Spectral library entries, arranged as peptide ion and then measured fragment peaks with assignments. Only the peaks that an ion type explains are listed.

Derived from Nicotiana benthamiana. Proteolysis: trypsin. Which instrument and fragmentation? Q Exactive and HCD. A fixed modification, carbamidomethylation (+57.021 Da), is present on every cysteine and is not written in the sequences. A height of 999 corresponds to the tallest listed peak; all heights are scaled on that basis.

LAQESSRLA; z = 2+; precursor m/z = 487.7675
pico 157.134 intens. 456 [a2]; pico 185.129 intens. 284 [b2]; pico 200.103 intens. 139 [int AQ]; pico 203.139 intens. 38 [y2]; pico 230.114 intens. 42 [int QE-CO]
pico 240.098 intens. 32 [int QE-H2O]; pico 258.108 intens. 76 [int QE]; pico 267.156 intens. 56 [y5++]; pico 313.188 intens. 90 [b3]; pico 329.146 intens. 30 [int AQE]
pico 359.240 intens. 75 [y3]; pico 377.695 intens. 49 [b7-H2O++]; pico 378.189 intens. 56 [b7-NH3++]; pico 386.701 intens. 758 [b7++]; pico 395.709 intens. 67 [y7++]
pico 422.715 intens. 20 [y8-NH3++]; pico 429.247 intens. 20 [y4-NH3]; pico 446.273 intens. 197 [y4]; pico 460.214 intens. 32 [int ESSR]; pico 515.291 intens. 24 [y5-H2O]
pico 533.305 intens. 779 [y5]; pico 644.337 intens. 110 [y6-H2O]; pico 662.347 intens. 999 [y6]; pico 755.369 intens. 40 [b7-NH3]; pico 772.394 intens. 124 [b7]
pico 773.379 intens. 340 [y7-NH3]; pico 790.406 intens. 804 [y7]; pico 843.436 intens. 19 [y8-H2O]; pico 844.417 intens. 46 [y8-NH3]; pico 861.442 intens. 554 [y8]
Est. probability: 0.99